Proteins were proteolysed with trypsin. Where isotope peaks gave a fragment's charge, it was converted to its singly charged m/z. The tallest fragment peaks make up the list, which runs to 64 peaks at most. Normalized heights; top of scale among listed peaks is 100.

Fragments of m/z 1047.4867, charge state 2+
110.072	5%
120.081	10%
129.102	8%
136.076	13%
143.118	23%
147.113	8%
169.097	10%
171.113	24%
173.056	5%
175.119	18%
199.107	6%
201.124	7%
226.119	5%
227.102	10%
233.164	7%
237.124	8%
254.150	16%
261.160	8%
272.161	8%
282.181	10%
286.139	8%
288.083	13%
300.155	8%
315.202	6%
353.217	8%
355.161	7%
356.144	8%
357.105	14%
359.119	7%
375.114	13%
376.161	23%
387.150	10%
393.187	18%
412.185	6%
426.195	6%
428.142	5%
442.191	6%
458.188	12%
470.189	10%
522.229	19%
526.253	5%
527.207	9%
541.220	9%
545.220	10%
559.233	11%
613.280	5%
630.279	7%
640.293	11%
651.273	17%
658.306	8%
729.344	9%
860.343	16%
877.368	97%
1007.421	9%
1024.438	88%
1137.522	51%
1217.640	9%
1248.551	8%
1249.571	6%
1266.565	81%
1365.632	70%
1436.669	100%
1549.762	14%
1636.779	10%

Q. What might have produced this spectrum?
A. AVDGDSIAVEIFPEEEW[Dioxidation]R
Probability correct: 0.90

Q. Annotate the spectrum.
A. 175.12: y(1), 393.19: y(2), 522.23: y(3), 651.27: y(4), 877.37: y(6), 1024.44: y(7), 1137.52: y(8), 1266.57: y(9), 1365.63: y(10), 1436.67: y(11), 1549.76: y(12), 1636.78: y(13), 171.11: b(2), 286.14: b(3), 458.19: b(5), 545.22: b(6), 658.31: b(7), 729.34: b(8), 376.16: y(2)-NH3, 860.34: y(6)-NH3, 1248.55: y(9)-H2O, 527.21: b(6)-H2O, 640.29: b(7)-H2O, 143.12: a(2), 173.06: internal-DG, 199.11: internal-PE-CO, 201.12: internal-SI, 227.10: internal-PE, 233.16: internal-IF-CO, 254.15: internal-SIA-H2O, 261.16: internal-IF, 272.16: internal-SIA, 288.08: internal-DGD, 300.16: internal-AVE, 356.14: internal-PEE, 375.11: internal-DGDS, 387.15: internal-VDGD, 120.08: imm F

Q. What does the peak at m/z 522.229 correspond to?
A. Peak m/z 522.229 -> y(3): the last 3 residues (EWR), charge 1+.

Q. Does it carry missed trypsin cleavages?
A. No.

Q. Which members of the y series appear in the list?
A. y1, y2, y3, y4, y6, y7, y8, y9, y10, y11, y12 and y13.